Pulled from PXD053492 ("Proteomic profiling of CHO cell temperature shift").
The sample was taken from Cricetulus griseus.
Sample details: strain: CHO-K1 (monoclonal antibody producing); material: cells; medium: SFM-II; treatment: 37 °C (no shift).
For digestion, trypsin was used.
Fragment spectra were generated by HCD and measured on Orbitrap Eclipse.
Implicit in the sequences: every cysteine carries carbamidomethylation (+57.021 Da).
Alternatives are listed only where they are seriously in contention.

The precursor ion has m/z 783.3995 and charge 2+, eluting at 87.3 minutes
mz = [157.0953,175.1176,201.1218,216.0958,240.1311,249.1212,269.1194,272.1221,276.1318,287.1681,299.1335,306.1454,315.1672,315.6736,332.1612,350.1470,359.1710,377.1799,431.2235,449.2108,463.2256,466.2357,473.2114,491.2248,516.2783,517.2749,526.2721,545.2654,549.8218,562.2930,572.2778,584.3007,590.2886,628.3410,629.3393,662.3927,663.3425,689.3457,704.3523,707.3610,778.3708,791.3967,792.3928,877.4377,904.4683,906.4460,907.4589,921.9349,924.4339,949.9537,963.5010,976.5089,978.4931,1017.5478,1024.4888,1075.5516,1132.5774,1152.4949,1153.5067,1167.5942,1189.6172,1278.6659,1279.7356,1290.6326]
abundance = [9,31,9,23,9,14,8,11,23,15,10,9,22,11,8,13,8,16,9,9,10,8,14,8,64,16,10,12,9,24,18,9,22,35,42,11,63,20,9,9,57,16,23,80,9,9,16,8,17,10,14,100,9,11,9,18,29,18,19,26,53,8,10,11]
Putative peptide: AGFTGGVVVDFPNSAK (prob. 0.99)
Elemental formula: C71H108N18O22; Monoisotopic mass: 1564.7886 Da; Error: -2.6 ppm; Matched intensity: 56%; Bonds covered: 9 of 15; Order not fixed by the main ion series: A1-F3, P12-K16
Ions assigned: 516.2783 = y5, 663.3425 = y6, 778.3708 = y7, 877.4377 = y8, 976.5089 = y9, 1132.5774 = y11, 1189.6172 = y12, 276.1318 = b3, 377.1799 = b4, 491.2248 = b6, 590.2886 = b7, 201.1218 = y2-NH3, 287.1681 = y3-H2O, 359.1710 = b4-H2O, 473.2114 = b6-H2O, 572.2778 = b7-H2O, 463.2256 = a6, 562.2930 = a7, 157.0953 = internal GV, 216.0958 = internal TGG, 249.1212 = internal FT, 299.1335 = internal PNS, 306.1454 = internal GFT, 315.1672 = internal TGGV